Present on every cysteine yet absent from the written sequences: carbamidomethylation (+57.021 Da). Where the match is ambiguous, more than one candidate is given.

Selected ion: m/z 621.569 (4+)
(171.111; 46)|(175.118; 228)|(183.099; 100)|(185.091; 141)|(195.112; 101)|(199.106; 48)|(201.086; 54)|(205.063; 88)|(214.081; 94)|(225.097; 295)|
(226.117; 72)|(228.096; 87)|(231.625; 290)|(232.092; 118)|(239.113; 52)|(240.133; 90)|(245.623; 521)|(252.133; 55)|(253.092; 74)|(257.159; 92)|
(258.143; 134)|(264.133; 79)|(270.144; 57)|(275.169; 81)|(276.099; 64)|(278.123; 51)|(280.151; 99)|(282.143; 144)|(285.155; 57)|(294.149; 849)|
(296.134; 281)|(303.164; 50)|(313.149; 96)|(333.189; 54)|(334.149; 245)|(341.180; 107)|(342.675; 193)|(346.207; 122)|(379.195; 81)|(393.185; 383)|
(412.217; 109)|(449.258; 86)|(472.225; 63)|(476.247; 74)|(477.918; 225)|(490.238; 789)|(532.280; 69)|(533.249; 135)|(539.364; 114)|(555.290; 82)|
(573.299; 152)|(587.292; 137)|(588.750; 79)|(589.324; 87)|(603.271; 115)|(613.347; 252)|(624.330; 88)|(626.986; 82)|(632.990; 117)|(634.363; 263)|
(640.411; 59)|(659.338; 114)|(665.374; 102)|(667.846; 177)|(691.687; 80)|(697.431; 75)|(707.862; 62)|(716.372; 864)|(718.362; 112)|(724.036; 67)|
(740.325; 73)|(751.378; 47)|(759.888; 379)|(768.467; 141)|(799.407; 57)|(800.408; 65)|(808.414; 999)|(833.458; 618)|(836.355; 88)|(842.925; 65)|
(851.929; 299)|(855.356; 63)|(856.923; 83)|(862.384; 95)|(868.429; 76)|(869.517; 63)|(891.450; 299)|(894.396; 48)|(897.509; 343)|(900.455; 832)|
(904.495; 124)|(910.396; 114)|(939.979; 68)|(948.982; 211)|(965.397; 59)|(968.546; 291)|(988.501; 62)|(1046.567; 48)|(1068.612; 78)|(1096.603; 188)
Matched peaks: {"175.118": "y1", "185.091": "PS internal", "195.112": "PP internal", "225.097": "b2", "245.623": "b5^2", "264.133": "PPS-H2O internal", "278.123": "b3-H2O", "282.143": "PPS internal", "294.149": "b6^2", "296.134": "b3", "342.675": "b7^2", "379.195": "PPPS internal", "393.185": "b4", "472.225": "b5-H2O", "476.247": "PPPPS internal", "477.918": "y14^3", "490.238": "b5", "573.299": "PPPPPS internal", "587.292": "b6", "624.330": "y12^2", "632.990": "y19^3", "634.363": "y6", "659.338": "y13-NH3^2", "667.846": "y13^2", "707.862": "y14-NH3^2", "716.372": "y14^2", "751.378": "y15-NH3^2", "759.888": "y15^2", "799.407": "y24^3", "808.414": "y16^2", "842.925": "y17-H2O^2", "851.929": "y17^2", "868.429": "b9", "891.450": "y18-H2O^2", "900.455": "y18^2", "939.979": "y19-H2O^2", "948.982": "y19^2", "988.501": "y20-H2O^2"}
ID: SHAPPPPPSPSPSSQQGGRPPPPAR (confident)
Mods: none | Formula: C108H167N35O33 | Theoretical neutral mass: 2482.2466 Da | Cleavages seen: 15 of 24 | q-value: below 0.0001 | From protein: WAS/WASL interacting protein family member 2 (WIPF2, A0A671TT95) | Position in protein: 249-273 | Organism: Sparus aurata | Order not fixed by the main ion series: S14-R19, P20-A24

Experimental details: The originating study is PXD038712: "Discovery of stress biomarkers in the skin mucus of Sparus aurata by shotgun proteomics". In terms of species, the sample is from Sparus aurata. For digestion, trypsin was used. Acquisition was done on Q Exactive.